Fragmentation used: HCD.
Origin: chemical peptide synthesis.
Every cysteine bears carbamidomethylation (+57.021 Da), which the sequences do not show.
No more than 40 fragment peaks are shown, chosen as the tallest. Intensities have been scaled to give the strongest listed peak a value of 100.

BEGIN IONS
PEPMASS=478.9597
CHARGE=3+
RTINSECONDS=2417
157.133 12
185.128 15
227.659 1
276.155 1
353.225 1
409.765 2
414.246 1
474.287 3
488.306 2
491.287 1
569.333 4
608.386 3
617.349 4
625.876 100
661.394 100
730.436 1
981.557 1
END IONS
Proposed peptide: IALRPGPLELVEK - 99%
Modifications: none; Theoretical neutral mass: 1433.8606 Da; Mass error: -2.3 ppm; Backbone bonds with an ion: 9 of 12; Stretches of unproven order: P5-G6, L10-V11, E12-K13
Annotation: a2+ 157.133, b2+ 185.128, b4++ 227.659, y2+ 276.155, b7++ 353.225, b8++ 409.765, y7++ 414.246, b9++ 474.287, y4+ 488.306, y9++ 491.287, y10++ 569.333, b6+ 608.386, y5+ 617.349, y11++ 625.876, y12++ 661.394, y6+ 730.436, y9+ 981.557